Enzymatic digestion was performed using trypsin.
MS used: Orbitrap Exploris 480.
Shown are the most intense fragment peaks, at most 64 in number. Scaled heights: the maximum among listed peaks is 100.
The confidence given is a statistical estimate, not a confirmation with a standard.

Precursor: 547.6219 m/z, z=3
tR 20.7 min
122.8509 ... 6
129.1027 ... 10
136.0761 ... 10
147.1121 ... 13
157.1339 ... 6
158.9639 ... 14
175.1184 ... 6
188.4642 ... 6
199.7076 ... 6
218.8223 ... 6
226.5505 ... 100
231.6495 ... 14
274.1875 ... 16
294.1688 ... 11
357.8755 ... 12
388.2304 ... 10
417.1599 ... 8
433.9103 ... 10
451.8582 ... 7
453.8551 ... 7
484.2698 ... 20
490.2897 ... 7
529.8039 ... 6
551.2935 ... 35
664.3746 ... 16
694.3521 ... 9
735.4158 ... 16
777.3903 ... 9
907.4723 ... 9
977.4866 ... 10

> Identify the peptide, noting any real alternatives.
RHPVTGEEAIYVNR (confident)

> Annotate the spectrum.
175.1184 y1 +R, 388.2304 y3 +VN, 551.2935 y4 +Y, 664.3746 y5 +I, 735.4158 y6 +A, 294.1688 b2 +RH, 490.2897 b4 +PV, 777.3903 b7 +TGE, 977.4866 b9 +EA, 417.1599 int(TGEE), 136.0761 imm Y

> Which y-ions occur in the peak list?
y1, y3, y4, y5 and y6.